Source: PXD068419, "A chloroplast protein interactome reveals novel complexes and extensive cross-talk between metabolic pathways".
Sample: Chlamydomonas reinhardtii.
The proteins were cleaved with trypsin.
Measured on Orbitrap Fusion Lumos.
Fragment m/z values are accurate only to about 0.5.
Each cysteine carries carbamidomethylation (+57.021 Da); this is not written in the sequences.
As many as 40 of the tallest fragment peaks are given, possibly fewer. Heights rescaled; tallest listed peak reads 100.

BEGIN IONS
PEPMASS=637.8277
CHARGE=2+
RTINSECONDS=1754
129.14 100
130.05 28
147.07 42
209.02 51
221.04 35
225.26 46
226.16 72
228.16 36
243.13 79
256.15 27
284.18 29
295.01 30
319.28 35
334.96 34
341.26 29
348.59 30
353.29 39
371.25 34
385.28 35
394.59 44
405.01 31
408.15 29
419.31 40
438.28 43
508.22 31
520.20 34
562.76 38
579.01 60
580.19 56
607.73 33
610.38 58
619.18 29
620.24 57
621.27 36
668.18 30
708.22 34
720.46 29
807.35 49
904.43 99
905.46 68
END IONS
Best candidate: NKQPWTATSNK, almost certain, 99%
Formula: C55H87N17O18 | Calculated monoisotopic mass: 1273.6415 Da | Precursor error: -0.5 ppm | Matched intensity: 25% | From protein: FAS1 domain-containing protein (CHLRE_09g394200v5, A0A2K3DDA0) | Taxon: Chlamydomonas reinhardtii | Precursor neutral mass: 1273.641 Da
Annotation: y1 +K 147.07, y5 520.20, y6 +T 621.27, y7 +W 807.35, y8 +P 904.43, b2 +NK 243.13, b3 +Q 371.25, y8 isotope 905.46